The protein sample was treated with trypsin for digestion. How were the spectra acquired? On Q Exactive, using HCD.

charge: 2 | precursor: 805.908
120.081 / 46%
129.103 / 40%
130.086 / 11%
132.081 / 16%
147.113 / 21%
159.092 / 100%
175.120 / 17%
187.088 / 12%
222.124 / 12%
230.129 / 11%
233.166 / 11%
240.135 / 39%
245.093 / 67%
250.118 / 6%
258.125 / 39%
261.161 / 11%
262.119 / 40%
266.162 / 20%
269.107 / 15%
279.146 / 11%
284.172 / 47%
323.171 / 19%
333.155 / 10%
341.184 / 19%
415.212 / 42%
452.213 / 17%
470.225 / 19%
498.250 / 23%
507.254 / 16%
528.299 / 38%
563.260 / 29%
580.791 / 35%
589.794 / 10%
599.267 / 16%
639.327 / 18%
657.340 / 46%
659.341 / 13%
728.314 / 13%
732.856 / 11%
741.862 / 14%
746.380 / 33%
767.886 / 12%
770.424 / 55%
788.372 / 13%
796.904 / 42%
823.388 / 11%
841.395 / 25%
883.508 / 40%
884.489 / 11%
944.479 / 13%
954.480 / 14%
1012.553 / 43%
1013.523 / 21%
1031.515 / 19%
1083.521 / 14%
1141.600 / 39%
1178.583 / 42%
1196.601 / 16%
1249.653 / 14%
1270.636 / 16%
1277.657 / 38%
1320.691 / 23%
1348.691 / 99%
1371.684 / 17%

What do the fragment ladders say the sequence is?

The neutral mass is 1609.801 Da for the 2+ precursor at m/z 805.908.

y series | from C-terminus | start H2O + H+ (19.018):
y1 147.113: +128.095 = K
y2 284.172: +137.059 = H
y3 415.212: +131.040 = M
y4 528.299: +113.087 = L/I
y5 657.340: +129.041 = E
y6 770.424: +113.084 = L/I
y7 883.508: +113.084 = L/I
y8 1012.553: +129.045 = E
y9 1141.600: +129.047 = E
y10 1270.636: +129.036 = E
y11 1371.684: +101.048 = T
From the last y ion up to MH+: 239.12 = an unread stretch

b-ion series, N-terminus onward, starting at 1.007 (a proton):
b(n) 240.135: +239.128 = an unread stretch
b(n) 341.184: +101.049 = T
b(n) 470.225: +129.041 = E
b(n) 599.267: +129.042 = E
b(n) 728.314: +129.047 = E
b(n) 841.395: +113.081 = L/I
b(n) 954.480: +113.085 = L/I
b(n) 1083.521: +129.041 = E
b(n) 1196.601: +113.080 = L/I
Taking water and the last b ion from MH+ leaves 396.20 = an unread stretch

Sequence with mass gaps: [239.128]TEEELLELMHK. Any L could be I.

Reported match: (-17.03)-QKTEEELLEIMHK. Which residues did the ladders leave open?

Gap 239.128 -> (-17.03)-QK (239.127)
The whole peptide comes to 1609.802 Da, against 1609.801 measured.

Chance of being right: 99%
Explained peaks:
ion	m/z
y(1)	147.113
y(2)	284.172
y(3)	415.212
y(4)	528.299
y(5)	657.340
y(6)	770.424
y(7)	883.508
y(8)	1012.553
y(9)	1141.600
y(10)	1270.636
y(11)	1371.684
b(2)	240.135
b(3)	341.184
b(4)	470.225
b(5)	599.267
b(6)	728.314
b(7)	841.395
b(8)	954.480
b(9)	1083.521
b(10)	1196.601
b(12)²⁺	732.856
y(1)-H2O	129.103
y(1)-NH3	130.086
y(2)-H2O	266.162
y(5)-H2O	639.327
b(2)-H2O	222.124
b(3)-H2O	323.171
b(4)-H2O	452.213
b(7)-H2O	823.388
precursor-H2O²⁺	796.904
internal MH	269.107